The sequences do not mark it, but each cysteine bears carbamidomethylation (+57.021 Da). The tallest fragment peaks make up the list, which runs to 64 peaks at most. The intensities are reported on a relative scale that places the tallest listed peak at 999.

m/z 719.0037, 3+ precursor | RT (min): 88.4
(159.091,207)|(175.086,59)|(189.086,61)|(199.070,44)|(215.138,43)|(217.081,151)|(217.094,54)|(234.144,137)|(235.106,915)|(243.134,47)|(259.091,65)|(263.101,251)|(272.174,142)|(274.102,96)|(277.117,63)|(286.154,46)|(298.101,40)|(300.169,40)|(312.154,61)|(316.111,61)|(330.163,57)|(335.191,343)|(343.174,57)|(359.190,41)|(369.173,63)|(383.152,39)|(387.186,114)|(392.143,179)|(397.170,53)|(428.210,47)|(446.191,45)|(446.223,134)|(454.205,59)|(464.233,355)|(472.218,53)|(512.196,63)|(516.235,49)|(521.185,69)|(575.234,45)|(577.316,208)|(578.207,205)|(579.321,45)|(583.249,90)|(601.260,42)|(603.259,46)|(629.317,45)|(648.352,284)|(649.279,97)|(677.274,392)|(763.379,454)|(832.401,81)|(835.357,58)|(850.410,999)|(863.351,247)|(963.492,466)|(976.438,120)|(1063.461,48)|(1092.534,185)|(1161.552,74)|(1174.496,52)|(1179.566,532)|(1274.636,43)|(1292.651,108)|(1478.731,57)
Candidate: DFEEGVWLSELSDAIETSK
Estimated confidence: 99%
PTMs: none | Formula: C95H143N21O36 | Precursor error: -5.2 ppm | Backbone bonds with an ion: 16 of 18 | Observed mass: 2153.989 Da | Order not shown by the fragments: D1-F2, S18-K19
Ions assigned: immonium W 159.09, int TS 189.09, int SE-H2O 199.07, int EL-CO 215.14, int SE 217.08, y2 234.14, a2 235.11, int EL 243.13, int EE 259.09, b2 263.10, int WL-CO 272.17, int SDA 274.10, int FE 277.12, int VW 286.15, int EEG-H2O 298.10, int WL 300.17, int LSE-H2O 312.15, int EEG 316.11, int LSE 330.16, y3 335.19, int GVW 343.17, int LSDA 387.19, b3 392.14, y4-H2O 446.22, y4 464.23, int EGVW 472.22, b4 521.19, y5 577.32, b5 578.21, y6 648.35, a6 649.28, b6 677.27, y7 763.38, y8-H2O 832.40, a7 835.36, y8 850.41, b7 863.35, y9 963.49, b8 976.44, b9 1063.46, y10 1092.53, y11-H2O 1161.55, b10-H2O 1174.50, y11 1179.57, y12-H2O 1274.64, y12 1292.65, y13 1478.73

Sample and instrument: Enzyme: trypsin. The spectra come from Orbitrap Fusion Lumos, and fragmentation was by HCD.